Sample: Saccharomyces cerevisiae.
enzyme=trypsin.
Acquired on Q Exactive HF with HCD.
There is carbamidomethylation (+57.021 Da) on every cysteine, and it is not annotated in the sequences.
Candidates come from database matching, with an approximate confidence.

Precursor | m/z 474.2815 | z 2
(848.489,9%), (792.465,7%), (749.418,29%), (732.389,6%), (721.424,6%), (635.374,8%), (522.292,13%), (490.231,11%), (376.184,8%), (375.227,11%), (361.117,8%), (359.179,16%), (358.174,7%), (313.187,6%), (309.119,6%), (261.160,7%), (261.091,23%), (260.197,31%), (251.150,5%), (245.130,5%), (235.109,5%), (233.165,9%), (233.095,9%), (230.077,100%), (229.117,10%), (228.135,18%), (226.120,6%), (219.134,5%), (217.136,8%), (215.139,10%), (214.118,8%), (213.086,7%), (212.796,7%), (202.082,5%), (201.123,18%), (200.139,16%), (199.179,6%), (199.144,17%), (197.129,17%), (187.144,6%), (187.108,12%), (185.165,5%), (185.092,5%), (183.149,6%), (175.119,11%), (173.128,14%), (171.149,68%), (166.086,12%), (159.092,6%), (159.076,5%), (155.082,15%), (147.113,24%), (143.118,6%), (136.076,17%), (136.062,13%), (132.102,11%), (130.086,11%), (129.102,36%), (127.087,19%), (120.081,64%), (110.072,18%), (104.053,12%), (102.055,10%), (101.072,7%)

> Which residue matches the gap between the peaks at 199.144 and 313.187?
The interval measures 114.043 and matches asparagine (N), residue mass 114.043.

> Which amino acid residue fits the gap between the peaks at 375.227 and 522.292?
Delta = 147.065; match: phenylalanine (F) (residue mass 147.068).

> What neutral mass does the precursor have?
That works out to 946.548 Da: (m/z − 1.00728) × 2.

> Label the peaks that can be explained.
120.081: imm F, 129.102: y1-H2O, 130.086: y1-NH3, 147.113: y1, 171.149: a2, 199.144: b2, 260.197: y2, 313.187: b3, 375.227: y3, 376.184: int(LFD), 490.231: int(NLFD), 522.292: y4, 635.374: y5, 732.389: y6-NH3, 749.418: y6, 848.489: y7

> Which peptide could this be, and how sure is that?
* VVNLFDLK, probability 0.99